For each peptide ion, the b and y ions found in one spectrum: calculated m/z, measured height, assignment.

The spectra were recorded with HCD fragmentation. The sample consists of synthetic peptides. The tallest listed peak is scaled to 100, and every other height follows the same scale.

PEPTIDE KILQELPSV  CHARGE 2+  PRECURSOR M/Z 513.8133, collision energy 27
- 118.086;14 [y1+]
- 205.118;7 [y2+]
- 242.186;2 [b2+]
- 302.171;100 [y3+]
- 306.689;2 [b5++]
- 355.270;6 [b3+]
- 363.231;4 [b6++]
- 411.758;3 [b7++]
- 415.255;9 [y4+]
- 455.274;2 [b8++]
- 483.329;4 [b4+]
- 544.298;1 [y5+]
- 612.372;22 [b5+]
- 672.356;2 [y6+]
- 725.456;96 [b6+]
- 785.440;1 [y7+]
- 822.508;2 [b7+]
- 909.540;20 [b8+]

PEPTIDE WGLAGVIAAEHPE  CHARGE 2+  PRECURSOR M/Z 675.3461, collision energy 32
- 148.060;28 [y1+]
- 244.108;100 [b2+]
- 245.113;66 [y2+]
- 357.192;52 [b3+]
- 382.172;29 [y3+]
- 428.229;11 [b4+]
- 485.251;4 [b5+]
- 511.215;10 [y4+]
- 582.252;17 [y5+]
- 584.319;11 [b6+]
- 653.289;46 [y6+]
- 766.373;58 [y7+]
- 865.441;10 [y8+]
- 922.463;66 [y9+]
- 993.500;54 [y10+]
- 1105.579;5 [b11+]
- 1106.584;13 [y11+]
- 1163.605;23 [y12+]

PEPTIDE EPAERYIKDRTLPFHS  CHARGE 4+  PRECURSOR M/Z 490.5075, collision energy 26
- 106.050;11 [y1+]
- 243.109;5 [y2+]
- 244.119;1 [y4++]
- 298.140;2 [b3+]
- 420.223;1 [b10+++]
- 429.235;4 [y7++]
- 459.582;1 [y11+++]
- 486.749;100 [y8++]
- 487.230;4 [y4+]
- 511.616;17 [y12+++]
- 550.796;20 [y9++]
- 554.630;10 [y13+++]
- 572.974;5 [b14+++]
- 578.309;28 [y14+++]
- 607.338;5 [y10++]
- 610.660;6 [y15+++]
- 618.660;4 [b15+++]
- 629.831;8 [b10++]
- 688.870;3 [y11++]

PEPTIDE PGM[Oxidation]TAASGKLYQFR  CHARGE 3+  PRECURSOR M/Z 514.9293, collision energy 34
- 155.081;46 [b2+]
- 175.119;59 [y1+]
- 302.117;18 [b3+]
- 322.187;10 [y2+]
- 403.165;8 [b4+]
- 427.748;9 [y6++]
- 450.246;34 [y3+]
- 465.739;9 [b10++]
- 474.202;7 [b5+]
- 499.775;22 [y8++]
- 535.293;19 [y9++]
- 545.239;7 [b6+]
- 570.812;25 [y10++]
- 613.309;100 [y4+]
- 621.336;29 [y11++]
- 694.853;10 [y12++]
- 723.364;34 [y13++]
- 726.393;69 [y5+]
- 854.488;8 [y6+]
- 911.510;12 [y7+]
- 998.542;16 [y8+]
- 1069.579;10 [y9+]
- 1140.616;8 [y10+]

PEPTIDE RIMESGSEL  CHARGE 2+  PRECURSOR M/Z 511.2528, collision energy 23
- 132.102;41 [y1+]
- 261.145;8 [y2+]
- 270.192;2 [b2+]
- 309.157;1 [b5++]
- 337.668;1 [b6++]
- 348.177;2 [y3+]
- 381.184;3 [b7++]
- 401.233;7 [b3+]
- 405.198;2 [y4+]
- 445.705;6 [b8++]
- 492.230;4 [y5+]
- 530.276;13 [b4+]
- 617.308;8 [b5+]
- 621.273;1 [y6+]
- 674.329;26 [b6+]
- 752.313;1 [y7+]
- 761.361;44 [b7+]
- 890.404;100 [b8+]

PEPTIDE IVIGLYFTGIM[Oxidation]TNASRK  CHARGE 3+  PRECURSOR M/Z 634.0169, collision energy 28
- 147.113;4 [y1+]
- 213.160;44 [b2+]
- 326.244;4 [b3+]
- 383.265;5 [b4+]
- 497.261;2 [y9++]
- 547.785;4 [y10++]
- 621.319;13 [y11++]
- 676.374;2 [y6+]
- 702.851;27 [y12++]
- 759.393;16 [y13++]
- 787.903;57 [y14++]
- 823.409;5 [y7+]
- 844.445;100 [y15++]
- 893.980;9 [y16++]
- 993.515;4 [y9+]
- 1094.562;6 [y10+]
- 1241.631;3 [y11+]

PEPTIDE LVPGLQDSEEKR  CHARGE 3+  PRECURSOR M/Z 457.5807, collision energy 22
- 152.111;1 [y2++]
- 175.119;1 [y1+]
- 213.160;13 [b2+]
- 216.632;1 [y3++]
- 303.214;1 [y2+]
- 324.669;2 [y5++]
- 382.183;1 [y6++]
- 432.257;1 [y3+]
- 446.212;1 [y7++]
- 502.754;1 [y8++]
- 531.265;3 [y9++]
- 561.299;1 [y4+]
- 579.791;100 [y10++]
- 629.325;1 [y11++]
- 648.331;1 [y5+]
- 763.358;1 [y6+]
- 891.417;1 [y7+]
- 1004.501;1 [y8+]
- 1061.522;1 [y9+]

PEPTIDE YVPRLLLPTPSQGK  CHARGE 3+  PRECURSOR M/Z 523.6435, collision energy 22
- 258.642;3 [y5++]
- 263.139;23 [b2+]
- 357.693;37 [y7++]
- 371.734;5 [b6++]
- 414.235;2 [y8++]
- 419.225;1 [y4+]
- 428.276;9 [b7++]
- 476.803;2 [b8++]
- 516.278;21 [y5+]
- 527.319;3 [y10++]
- 527.326;3 [b9++]
- 617.325;4 [y6+]
- 629.377;1 [b5+]
- 653.896;100 [y12++]
- 703.430;1 [y13++]
- 714.378;31 [y7+]
- 742.461;12 [b6+]
- 827.462;2 [y8+]
- 855.545;27 [b7+]
- 1053.630;2 [y10+]
- 1053.646;2 [b9+]

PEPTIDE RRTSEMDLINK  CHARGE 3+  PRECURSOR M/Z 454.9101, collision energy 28
- 131.081;2 [y2++]
- 147.113;34 [y1+]
- 251.148;2 [b4++]
- 261.156;21 [y2+]
- 315.670;2 [b5++]
- 438.703;100 [b7++]
- 487.324;4 [y4+]
- 495.245;76 [b8++]
- 551.787;52 [b9++]
- 608.809;36 [b10++]
- 733.391;2 [y6+]
- 989.483;4 [b8+]